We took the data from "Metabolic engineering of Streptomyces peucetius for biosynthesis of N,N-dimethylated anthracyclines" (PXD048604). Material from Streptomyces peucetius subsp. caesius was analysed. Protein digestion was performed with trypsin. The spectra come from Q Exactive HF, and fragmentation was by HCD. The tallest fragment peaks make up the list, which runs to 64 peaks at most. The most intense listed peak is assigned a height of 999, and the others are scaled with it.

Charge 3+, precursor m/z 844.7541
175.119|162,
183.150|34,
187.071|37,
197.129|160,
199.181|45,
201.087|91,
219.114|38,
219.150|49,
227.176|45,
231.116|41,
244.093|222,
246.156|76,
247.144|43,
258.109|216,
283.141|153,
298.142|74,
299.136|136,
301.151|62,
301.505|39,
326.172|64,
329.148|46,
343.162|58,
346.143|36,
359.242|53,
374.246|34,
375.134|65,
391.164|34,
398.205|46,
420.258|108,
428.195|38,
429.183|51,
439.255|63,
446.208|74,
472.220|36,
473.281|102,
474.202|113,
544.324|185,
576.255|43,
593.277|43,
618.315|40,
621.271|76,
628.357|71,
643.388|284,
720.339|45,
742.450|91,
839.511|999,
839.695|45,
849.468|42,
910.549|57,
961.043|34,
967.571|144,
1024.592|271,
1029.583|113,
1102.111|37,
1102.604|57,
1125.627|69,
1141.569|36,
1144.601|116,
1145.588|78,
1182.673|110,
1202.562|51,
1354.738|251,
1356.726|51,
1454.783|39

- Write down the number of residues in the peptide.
  28 residues long.

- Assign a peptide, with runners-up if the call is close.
  GADMVFVTAGEGGGTGTGGAPVVANIAR
How sure: high

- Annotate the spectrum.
  175.119 -> y1, 187.071 -> int. AD, 197.129 -> int. PV, 219.150 -> int. VF-CO, 231.116 -> int. MV, 244.093 -> b3, 246.156 -> y2, 247.144 -> int. VF, 258.109 -> int. AGE, 283.141 -> int. GGAP, 346.143 -> int. DMV, 359.242 -> y3, 375.134 -> b4, 420.258 -> y8²⁺, 446.208 -> a5, 473.281 -> y4, 474.202 -> b5, 544.324 -> y5, 593.277 -> a6, 621.271 -> b6, 643.388 -> y6, 720.339 -> b7, 839.511 -> y8, 910.549 -> y9, 967.571 -> y10, 1024.592 -> y11, 1454.783 -> y17

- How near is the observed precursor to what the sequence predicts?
  Calculation gives m/z 844.7552, hence an error of -1.3 ppm.

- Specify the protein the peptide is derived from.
  Cell division protein FtsZ (ftsZ, A0ABY6I3R2), residues 92 to 119.

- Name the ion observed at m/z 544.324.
  The peak at m/z 544.324 is y5: the last 5 residues (ANIAR), charge 1+.

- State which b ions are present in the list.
  b3, b4, b5, b6 and b7.